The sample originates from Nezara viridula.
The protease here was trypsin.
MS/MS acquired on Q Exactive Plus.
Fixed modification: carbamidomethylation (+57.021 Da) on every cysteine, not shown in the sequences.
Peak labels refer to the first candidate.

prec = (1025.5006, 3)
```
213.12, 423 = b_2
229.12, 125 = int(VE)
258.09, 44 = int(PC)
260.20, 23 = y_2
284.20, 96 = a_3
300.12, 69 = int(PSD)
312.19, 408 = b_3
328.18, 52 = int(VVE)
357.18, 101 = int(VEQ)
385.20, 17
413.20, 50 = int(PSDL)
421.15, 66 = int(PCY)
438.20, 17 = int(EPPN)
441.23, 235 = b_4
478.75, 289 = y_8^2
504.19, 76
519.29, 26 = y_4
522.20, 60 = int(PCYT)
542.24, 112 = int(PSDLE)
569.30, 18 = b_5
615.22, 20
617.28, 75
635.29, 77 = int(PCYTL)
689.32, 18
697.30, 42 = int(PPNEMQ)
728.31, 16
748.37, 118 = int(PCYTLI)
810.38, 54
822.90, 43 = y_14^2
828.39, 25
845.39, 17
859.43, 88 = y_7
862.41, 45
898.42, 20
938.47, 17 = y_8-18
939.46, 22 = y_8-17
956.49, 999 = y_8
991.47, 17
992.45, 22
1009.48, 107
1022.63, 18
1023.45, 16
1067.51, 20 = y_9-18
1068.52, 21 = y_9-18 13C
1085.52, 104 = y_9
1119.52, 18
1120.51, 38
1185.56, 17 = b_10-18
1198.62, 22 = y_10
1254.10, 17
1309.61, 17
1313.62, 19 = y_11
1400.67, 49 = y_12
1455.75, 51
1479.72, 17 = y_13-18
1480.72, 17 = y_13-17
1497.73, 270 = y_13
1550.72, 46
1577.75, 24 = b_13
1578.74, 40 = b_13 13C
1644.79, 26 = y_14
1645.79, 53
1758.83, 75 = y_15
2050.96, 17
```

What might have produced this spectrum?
{"[Acetyl]-AVVEQPCYTLINFPSDLEPPNEMQLK": "very high"}

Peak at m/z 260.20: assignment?
At m/z 260.20: y_2, corresponding to the last 2 residues (LK), charge 1+.

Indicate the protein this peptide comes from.
Coatomer subunit beta (NEZAVI_LOCUS3390, A0A9P0H072), residues 2 to 27.

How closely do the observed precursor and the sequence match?
Using the theoretical m/z of 1025.4998, one obtains an error of +0.8 ppm.

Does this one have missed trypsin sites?
It has none.